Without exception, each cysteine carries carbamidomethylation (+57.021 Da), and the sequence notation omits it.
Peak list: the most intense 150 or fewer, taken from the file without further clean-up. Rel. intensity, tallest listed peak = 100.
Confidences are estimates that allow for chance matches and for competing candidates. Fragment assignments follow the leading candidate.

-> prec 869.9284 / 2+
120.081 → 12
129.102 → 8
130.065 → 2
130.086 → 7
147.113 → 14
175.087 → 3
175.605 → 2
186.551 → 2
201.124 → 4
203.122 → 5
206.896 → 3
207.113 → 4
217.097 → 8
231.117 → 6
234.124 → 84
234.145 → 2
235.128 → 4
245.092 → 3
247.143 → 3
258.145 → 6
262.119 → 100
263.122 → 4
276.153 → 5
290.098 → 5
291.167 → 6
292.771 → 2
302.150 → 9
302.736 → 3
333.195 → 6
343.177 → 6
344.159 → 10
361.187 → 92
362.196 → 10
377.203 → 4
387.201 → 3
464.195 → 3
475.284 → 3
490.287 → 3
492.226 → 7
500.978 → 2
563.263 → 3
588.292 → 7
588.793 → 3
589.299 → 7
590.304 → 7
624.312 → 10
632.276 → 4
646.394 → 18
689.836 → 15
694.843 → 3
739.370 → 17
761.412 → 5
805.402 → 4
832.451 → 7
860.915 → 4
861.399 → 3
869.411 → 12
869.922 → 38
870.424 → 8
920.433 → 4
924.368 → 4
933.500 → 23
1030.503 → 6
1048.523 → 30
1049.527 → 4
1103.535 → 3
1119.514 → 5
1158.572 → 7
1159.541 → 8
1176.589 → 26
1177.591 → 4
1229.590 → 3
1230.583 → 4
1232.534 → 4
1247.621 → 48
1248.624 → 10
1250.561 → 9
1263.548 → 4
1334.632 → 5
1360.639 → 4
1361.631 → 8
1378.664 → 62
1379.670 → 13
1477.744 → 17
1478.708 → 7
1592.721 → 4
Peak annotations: b2+ at 262.12; b3+ at 361.19; a2+ at 234.12; y12+ at 1378.66; y11+ at 1247.62; precursor++ at 869.92; y9+ at 1048.52; y10+ at 1176.59; y8+ at 933.50; y5+ at 646.39; y13+ at 1477.74; y13++ at 739.37; y12++ at 689.84; y1+ at 147.11; y12+ isotope at 1379.67; F immonium at 120.08; y11+ isotope at 1248.62; y11++ at 624.31; b3-NH3+ at 344.16; y10-NH3+ at 1159.54; y1-H2O+ at 129.10; precursor++ isotope at 870.42; y12-NH3+ at 1361.63; b4+ at 492.23; y1-NH3+ at 130.09; y7+ at 832.45; y10-H2O+ at 1158.57; b3-H2O+ at 343.18; int VM at 231.12; y2-H2O+ at 258.15; y9-H2O+ at 1030.50; a3+ at 333.20; y2+ at 276.15; int VM-CO at 203.12; y6+ at 761.41; y12-H2O+ at 1360.64; y3+ at 377.20; b14+ at 1592.72; y11-NH3+ at 1230.58; b11-NH3+ at 1232.53; y10+ isotope at 1177.59; y9+ isotope at 1049.53; precursor-H2O++ at 860.92; b2+ isotope at 263.12; a2+ isotope at 235.13; b2-NH3+ at 245.09; b5+ at 563.26; y4+ at 490.29; precursor-NH3++ at 861.40; int FV at 247.14
Rank 1: NFVMAQDTADRLTEK
Assignment confidence: 99%
Not ruled out: none
Elemental formula: C73H119N21O26S
Intensity explained: 83%
Bond coverage: 13 of 14
Protein: Paramyosin (unc-15, P10567)
Residues: 788-802
Precursor neutral mass: 1737.842 Da

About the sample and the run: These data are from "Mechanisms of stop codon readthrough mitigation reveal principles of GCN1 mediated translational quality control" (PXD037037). The study's record names Caenorhabditis elegans and Homo sapiens. Proteolytic enzyme: trypsin. Peptides were fragmented with HCD and the spectra were recorded on Q Exactive HF.